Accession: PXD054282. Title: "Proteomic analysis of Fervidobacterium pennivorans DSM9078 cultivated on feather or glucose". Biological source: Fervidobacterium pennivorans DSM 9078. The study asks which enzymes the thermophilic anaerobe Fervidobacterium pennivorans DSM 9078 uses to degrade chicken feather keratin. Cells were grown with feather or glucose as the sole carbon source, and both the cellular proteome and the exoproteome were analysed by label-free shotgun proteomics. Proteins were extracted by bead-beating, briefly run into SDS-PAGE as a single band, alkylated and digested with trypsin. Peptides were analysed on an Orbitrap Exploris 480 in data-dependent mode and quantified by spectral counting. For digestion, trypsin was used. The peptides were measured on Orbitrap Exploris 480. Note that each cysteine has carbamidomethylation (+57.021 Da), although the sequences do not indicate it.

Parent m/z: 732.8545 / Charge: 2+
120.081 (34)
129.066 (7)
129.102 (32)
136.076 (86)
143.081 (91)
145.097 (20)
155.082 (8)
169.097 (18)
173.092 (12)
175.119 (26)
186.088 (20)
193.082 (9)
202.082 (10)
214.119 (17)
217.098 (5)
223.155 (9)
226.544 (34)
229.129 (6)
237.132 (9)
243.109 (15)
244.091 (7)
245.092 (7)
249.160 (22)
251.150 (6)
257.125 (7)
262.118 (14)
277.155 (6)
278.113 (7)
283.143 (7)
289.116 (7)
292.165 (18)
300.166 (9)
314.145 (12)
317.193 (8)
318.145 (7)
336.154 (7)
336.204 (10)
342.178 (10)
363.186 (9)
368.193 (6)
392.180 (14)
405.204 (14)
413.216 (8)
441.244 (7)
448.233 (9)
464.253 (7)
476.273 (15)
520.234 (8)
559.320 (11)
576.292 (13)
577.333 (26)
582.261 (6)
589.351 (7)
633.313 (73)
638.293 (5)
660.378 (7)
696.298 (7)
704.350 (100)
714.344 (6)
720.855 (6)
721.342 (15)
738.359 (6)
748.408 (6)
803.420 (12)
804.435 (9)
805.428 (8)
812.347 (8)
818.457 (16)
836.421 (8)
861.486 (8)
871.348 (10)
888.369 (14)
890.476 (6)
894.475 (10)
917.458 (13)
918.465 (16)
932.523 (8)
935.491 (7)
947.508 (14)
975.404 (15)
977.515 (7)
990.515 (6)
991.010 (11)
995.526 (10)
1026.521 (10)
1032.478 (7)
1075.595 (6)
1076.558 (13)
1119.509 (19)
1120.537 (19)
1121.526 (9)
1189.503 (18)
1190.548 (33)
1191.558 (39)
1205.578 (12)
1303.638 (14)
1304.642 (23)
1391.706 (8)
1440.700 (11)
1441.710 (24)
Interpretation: TAYKIPGYTYNSS (confidence 90%)
Mods: none
Elemental formula: C67H97N15O22
Theoretical neutral mass: 1463.6933 Da
Matched intensity: 17%
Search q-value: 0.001
From protein: Subtilisin-like serine protease (Ferpe_1165, H9UCM0)
Residues: 408-420
Cleavage: one end was not made by the enzyme
Annotated peaks:
193.08,y2 +SS
888.37,y8
173.09,b2 +TA
336.15,b3 +Y
464.25,b4 +K
577.33,b5 +I
894.48,b8 +PGY
995.53,b9 +T
289.12,y3-18
871.35,y8-17
638.29,y11-17^2+
155.08,b2-18
318.15,b3-18
559.32,b5-18
977.52,b9-18
145.10,a2
136.08,Imm-Y